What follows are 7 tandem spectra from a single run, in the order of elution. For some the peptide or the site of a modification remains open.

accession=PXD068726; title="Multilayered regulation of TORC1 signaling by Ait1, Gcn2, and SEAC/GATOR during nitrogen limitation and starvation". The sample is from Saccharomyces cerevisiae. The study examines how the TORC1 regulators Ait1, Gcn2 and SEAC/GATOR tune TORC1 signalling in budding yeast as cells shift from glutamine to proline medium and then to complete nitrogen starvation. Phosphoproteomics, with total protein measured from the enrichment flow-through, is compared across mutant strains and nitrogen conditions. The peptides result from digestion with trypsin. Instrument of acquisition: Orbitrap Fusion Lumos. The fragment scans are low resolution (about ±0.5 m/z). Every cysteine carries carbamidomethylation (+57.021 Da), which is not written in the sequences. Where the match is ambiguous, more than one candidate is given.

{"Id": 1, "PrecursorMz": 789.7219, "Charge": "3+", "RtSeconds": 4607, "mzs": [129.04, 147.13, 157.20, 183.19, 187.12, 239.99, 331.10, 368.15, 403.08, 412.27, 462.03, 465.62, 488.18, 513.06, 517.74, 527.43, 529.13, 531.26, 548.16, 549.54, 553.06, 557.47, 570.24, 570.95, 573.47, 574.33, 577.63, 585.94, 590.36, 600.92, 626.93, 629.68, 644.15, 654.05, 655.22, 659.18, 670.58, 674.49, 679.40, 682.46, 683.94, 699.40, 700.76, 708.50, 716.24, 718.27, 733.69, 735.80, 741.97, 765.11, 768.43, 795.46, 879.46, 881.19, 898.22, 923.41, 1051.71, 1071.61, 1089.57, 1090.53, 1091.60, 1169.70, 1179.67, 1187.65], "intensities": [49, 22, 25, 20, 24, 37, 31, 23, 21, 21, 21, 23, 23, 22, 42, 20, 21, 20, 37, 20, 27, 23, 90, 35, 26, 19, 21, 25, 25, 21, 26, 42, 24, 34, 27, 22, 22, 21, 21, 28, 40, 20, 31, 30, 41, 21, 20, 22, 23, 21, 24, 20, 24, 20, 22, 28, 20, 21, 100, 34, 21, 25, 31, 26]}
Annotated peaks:
1187.65: y10
570.24: b5
795.46: b7
923.41: b8
1051.71: b9
1179.67: b10
590.36: b10^2
157.20: y1-18
331.10: y3-98
412.27: y3-17
531.26: y5-98
682.46: y6-18
879.46: y8-98
129.04: a1
Candidate: RPTSQPQQQQPLYNASLSS[Phospho]R at M+1 (0.55); RPTSQPQQQQPLYNASLS[Phospho]SR at M+1 (0.40); RPTSQPQQQQPLYNAS[Phospho]LSSR at M+1 (0.05)

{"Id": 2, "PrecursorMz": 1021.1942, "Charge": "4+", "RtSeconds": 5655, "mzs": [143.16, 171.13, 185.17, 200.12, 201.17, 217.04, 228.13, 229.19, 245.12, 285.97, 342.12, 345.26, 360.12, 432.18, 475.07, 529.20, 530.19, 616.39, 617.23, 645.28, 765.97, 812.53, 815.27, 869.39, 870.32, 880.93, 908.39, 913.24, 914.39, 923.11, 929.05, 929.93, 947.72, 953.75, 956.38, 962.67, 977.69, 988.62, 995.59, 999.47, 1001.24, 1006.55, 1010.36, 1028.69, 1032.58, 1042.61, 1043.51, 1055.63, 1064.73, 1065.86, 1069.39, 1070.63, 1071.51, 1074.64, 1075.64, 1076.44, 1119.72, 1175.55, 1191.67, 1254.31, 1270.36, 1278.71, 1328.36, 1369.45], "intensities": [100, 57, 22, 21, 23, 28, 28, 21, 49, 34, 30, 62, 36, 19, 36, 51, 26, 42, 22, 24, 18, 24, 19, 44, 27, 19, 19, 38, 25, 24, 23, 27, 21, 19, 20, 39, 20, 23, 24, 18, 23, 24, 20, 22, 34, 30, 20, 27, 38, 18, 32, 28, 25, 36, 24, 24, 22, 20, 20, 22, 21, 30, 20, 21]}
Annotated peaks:
345.26: y3
432.18: y4
529.20: y5
616.39: y6
812.53: y8
869.39: y9
1006.55: y10
1191.67: y12
1278.71: y13
929.05: y18^2
1270.36: y24^2
171.13: b2
285.97: b3
645.28: b6
988.62: y10-18
1369.45: y26-98^2
143.16: a2
617.23: y6 iso1
870.32: y9 iso1
Candidate: GIDEDDLNLNFT[Phospho]DDEEGHDNVNNHSQGHGPVSPSPTK at M+1 (0.65); GIDEDDLNLNFTDDEEGHDNVNNHS[Phospho]QGHGPVSPSPTK at M+1 (0.30)

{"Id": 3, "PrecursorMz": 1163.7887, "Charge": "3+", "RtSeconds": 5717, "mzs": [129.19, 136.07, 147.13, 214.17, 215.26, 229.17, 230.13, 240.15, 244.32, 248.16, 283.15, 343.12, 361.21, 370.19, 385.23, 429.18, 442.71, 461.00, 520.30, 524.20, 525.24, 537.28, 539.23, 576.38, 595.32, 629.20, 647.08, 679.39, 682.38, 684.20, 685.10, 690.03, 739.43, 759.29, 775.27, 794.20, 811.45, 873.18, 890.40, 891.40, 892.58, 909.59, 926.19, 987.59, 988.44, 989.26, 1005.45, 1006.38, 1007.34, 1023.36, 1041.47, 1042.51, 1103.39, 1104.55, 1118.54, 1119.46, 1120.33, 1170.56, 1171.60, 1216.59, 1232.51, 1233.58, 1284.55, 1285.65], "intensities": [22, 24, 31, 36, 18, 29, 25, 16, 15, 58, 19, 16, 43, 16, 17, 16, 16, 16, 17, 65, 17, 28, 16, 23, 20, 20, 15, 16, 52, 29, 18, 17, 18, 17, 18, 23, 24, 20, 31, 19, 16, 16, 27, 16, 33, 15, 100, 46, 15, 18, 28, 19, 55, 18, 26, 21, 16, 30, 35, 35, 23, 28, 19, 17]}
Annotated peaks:
147.13: y1
248.16: y2
361.21: y3
524.20: y4
595.32: y5
682.38: y6
811.45: y7
1041.47: y9
1170.56: y10
1284.55: y11
214.17: b2
759.29: b7
988.44: b9
1103.39: b10
1216.59: b11
283.15: b3-98
370.19: b4-98
537.28: b5-18
229.17: b5-98^2
684.20: b6-18
775.27: b8-98
890.40: b9-98
1005.45: b10-98
1118.54: b11-98
1232.51: b12-98
129.19: a1 or y1-18
136.07: immonium Y
525.24: y4 iso1
891.40: b9-98 iso1
989.26: b9 iso1
1006.38: b10-98 iso1
1042.51: y9 iso1
1104.55: b10 iso1
1119.46: b11-98 iso1
1285.65: y11 iso1
Candidate: RGS[Phospho]SSFGNDDINNNDDDDDANEDDESAYLTK at M+1 (0.55); RGSS[Phospho]SFGNDDINNNDDDDDANEDDESAYLTK at M+1 (0.25); RGSSS[Phospho]FGNDDINNNDDDDDANEDDESAYLTK at M+1 (0.15)

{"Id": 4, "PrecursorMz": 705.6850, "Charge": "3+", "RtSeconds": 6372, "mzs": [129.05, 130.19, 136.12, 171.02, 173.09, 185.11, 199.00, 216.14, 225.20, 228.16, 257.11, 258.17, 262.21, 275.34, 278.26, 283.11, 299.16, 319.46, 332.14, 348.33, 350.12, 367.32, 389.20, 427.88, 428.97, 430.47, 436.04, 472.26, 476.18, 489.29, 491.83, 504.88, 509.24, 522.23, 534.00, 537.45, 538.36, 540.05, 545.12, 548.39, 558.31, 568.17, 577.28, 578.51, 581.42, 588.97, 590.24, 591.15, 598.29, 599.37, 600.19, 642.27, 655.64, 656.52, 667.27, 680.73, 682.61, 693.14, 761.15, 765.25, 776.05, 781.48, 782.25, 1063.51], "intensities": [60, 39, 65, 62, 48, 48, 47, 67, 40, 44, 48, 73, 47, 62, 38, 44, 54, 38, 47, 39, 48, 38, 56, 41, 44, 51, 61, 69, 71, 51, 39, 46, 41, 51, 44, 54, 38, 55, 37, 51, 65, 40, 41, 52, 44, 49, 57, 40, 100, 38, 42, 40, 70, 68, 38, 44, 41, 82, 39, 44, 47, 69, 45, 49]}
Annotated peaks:
275.34: y2
598.29: y5
765.25: y6
1063.51: y9
216.14: b2
489.29: b5
781.48: y7-98
136.12: immonium Y
599.37: y5 iso1
Candidate: TNTATSPYQSLANS[Phospho]PLIQK at M+1 (0.75); something unlisted (0.25)

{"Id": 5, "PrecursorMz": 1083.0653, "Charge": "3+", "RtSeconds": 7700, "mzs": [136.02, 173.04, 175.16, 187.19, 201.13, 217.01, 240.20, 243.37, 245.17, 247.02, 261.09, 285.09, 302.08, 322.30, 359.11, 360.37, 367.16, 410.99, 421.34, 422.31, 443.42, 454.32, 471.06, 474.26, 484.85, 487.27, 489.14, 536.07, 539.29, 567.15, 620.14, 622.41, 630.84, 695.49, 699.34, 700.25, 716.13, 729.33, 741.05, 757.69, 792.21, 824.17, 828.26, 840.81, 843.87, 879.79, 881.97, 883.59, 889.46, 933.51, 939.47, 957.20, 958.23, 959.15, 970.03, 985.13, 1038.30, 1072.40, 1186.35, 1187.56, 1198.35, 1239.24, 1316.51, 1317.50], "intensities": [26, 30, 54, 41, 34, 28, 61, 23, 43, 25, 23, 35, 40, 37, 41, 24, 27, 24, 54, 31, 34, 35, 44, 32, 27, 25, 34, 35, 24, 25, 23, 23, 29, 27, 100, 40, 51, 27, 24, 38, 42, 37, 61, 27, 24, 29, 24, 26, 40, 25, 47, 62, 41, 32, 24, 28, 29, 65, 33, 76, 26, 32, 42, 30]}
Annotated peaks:
175.16: y1
322.30: y2
421.34: y3
536.07: y4
699.34: y5
828.26: y6
1072.40: y8
1187.56: y9
1316.51: y10
240.20: b3-98
729.33: b16-98^2
957.20: y7 or b19-18^2
136.02: immonium Y
700.25: y5 iso1
1317.50: y10 iso1
Candidate: GS[Phospho]LEGEDNGNSDGADGEMDEDDEEYDVFR at M+1 (0.50); GSLEGEDNGNS[Phospho]DGADGEMDEDDEEYDVFR at M+1 (0.45)

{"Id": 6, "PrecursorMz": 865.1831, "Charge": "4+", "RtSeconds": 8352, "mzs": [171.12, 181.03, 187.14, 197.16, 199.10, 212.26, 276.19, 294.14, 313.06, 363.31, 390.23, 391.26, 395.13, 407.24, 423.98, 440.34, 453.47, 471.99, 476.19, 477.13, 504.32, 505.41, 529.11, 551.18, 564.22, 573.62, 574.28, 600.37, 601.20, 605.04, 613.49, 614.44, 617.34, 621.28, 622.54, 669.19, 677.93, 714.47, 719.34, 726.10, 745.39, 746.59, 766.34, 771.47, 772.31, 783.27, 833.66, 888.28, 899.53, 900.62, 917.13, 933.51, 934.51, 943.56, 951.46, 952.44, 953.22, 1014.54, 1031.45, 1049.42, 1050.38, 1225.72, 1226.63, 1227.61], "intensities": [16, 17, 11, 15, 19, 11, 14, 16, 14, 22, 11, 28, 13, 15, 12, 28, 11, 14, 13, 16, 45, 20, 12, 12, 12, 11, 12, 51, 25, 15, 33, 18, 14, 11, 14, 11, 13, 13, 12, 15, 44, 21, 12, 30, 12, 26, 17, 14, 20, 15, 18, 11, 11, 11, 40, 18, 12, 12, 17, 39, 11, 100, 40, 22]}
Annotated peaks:
276.19: y2
390.23: y3
600.37: y5
714.47: y6
771.47: y7
899.53: y8
1014.54: y9
1225.72: y11
613.49: y11^2
1049.42: b11
833.66: b17^2
951.46: b11-98
1031.45: b11-18
766.34: a8
601.20: y5 iso1
772.31: y7 iso1
900.62: y8 iso1
952.44: b11-98 iso1
1050.38: b11 iso1
1226.63: y11 iso1
Candidate: S[Phospho]N[Deamidated]GAPTNASPAPPPVILQPTLQPNDQGNPLNTR (0.85); something unlisted (0.15)

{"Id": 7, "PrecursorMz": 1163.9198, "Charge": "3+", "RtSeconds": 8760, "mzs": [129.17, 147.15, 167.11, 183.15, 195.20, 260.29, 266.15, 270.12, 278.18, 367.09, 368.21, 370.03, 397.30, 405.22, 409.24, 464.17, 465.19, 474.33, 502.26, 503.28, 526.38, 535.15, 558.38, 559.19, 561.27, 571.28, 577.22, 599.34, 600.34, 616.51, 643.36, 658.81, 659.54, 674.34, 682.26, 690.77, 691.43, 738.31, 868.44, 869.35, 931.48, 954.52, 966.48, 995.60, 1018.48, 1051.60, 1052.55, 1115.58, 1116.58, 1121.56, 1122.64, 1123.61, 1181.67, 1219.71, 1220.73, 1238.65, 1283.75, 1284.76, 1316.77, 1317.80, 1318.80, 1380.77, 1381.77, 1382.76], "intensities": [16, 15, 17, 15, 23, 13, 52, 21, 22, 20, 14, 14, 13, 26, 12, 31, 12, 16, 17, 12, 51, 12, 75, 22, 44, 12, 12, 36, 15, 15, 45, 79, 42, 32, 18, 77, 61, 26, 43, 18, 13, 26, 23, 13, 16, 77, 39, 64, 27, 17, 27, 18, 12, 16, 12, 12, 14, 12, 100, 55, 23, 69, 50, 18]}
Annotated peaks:
147.15: y1
260.29: y2
643.36: y6
1018.48: y9
1115.58: y10
558.38: y10^2
1283.75: y12
1380.77: y13
966.48: b9
129.17: y1-18
270.12: b3-98
367.09: b4-98
464.17: b5-98
561.27: b6-98
738.31: b7-18
868.44: b9-98
869.35: b9-98 iso1
1116.58: y10 iso1
1381.77: y13 iso1
Candidate: GET[Phospho]PPPPPLPSVLSSSTDGVIPPAPPMM[Oxidation]PASQIK at M+1 (0.50); GET[Phospho]PPPPPLPSVLSSSTDGVIPPAPPM[Oxidation]MPASQIK at M+1 (0.40)